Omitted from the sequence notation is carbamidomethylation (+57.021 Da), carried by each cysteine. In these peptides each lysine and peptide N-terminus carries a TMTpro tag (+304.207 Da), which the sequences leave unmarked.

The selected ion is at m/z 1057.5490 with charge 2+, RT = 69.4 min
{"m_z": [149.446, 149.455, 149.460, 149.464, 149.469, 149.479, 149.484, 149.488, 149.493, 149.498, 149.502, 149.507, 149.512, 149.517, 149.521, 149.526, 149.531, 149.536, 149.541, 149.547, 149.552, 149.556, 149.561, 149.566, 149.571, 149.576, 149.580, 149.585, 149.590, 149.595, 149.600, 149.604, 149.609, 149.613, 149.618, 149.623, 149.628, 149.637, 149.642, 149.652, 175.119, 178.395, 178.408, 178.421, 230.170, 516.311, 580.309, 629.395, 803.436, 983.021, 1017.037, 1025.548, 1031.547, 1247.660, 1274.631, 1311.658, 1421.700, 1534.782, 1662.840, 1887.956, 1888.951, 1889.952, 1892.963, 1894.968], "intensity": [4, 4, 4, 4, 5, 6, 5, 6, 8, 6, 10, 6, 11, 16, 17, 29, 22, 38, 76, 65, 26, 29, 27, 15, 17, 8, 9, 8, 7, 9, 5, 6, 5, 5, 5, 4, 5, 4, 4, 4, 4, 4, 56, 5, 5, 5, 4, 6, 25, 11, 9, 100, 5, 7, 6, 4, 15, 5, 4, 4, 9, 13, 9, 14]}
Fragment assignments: 175.119 = y1 | 516.311 = b2-CH4SO | 580.309 = b2 | 629.395 = b3-CH4SO | 803.436 = y8 | 1025.548 = precursor-CH4SO^2 | 1031.547 = y10 | 1247.660 = b8-CH4SO | 1274.631 = y12 | 1311.658 = b8 | 1421.700 = y13 | 1534.782 = y14 | 1662.840 = y15
Leading candidate: M[+15.9949]QIFNELDQAGSTLAR
P(correct): 90%
Alternative assignments: none found
Mods: oxidation on M1
Molecular formula: C84[13C]7H149N23[15N]2O30S
Calculated monoisotopic mass: 2113.0798 Da
Precursor error: +1.7 ppm
Cleavages seen: 7 of 15
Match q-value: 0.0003
Protein match: Heme oxygenase 2 (HMOX2, P30519)
Cleavage: one end was not made by the enzyme
Stretches of unproven order: N5-E6, L7-D8, Q9-A15

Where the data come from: This one is from Homo sapiens. Conditions of this sample: strain: HCT116; material: cell lysate; extract: soluble fraction after 48-58 °C heat gradient; multiplexed treatments: water control, O-acetyl-ADP-ribose, ADP-ribose, nicotinamide, NAD, AMP (1 mM each). The proteins underwent trypsin digestion. The instrument was Orbitrap Fusion Lumos, and the fragmentation method was HCD.